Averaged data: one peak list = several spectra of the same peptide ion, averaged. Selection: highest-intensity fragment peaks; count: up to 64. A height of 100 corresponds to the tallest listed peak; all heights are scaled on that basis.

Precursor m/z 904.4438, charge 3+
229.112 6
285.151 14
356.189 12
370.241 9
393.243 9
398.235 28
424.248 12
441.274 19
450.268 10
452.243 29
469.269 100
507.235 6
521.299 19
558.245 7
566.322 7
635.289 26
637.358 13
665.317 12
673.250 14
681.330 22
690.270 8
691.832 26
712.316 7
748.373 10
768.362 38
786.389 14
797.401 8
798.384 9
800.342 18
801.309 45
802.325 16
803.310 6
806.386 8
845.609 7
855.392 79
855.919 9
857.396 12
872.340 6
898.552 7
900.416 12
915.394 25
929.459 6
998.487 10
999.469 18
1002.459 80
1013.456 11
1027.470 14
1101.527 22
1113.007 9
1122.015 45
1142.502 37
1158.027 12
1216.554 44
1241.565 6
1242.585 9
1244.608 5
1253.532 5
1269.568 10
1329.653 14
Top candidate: VANLAPAC(cam)SEQQLIDVFSSC(cam)AGFVK (99%)
Modified residues: carbamidomethylation on C8 and carbamidomethylation on C20
Elemental formula: C118H187N31O38S2
Theoretical neutral mass: 2710.3095 Da
Share of listed intensity explained: 61%
Cleavages seen: 18 of 24
Labelled peaks: internal-ID 229.112, b3 285.151, a4 370.241, y3 393.243, b4 398.235, a5 441.274, y4 450.268, b5-NH3 452.243, b5 469.269, y5 521.299, b6 566.322, b7 637.358, y12²⁺ 665.317, internal-PAC(cam)SEQ 673.250, y6 681.330, y7 768.362, b8 797.401, y8 855.392, y9 1002.459, b10 1013.456, y10 1101.527, y20-H2O²⁺ 1113.007, y20²⁺ 1122.015, y11 1216.554, a12 1241.565, b12 1269.568, y12 1329.653

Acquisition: Species sampled: Zea mays. Fragmentation by CID.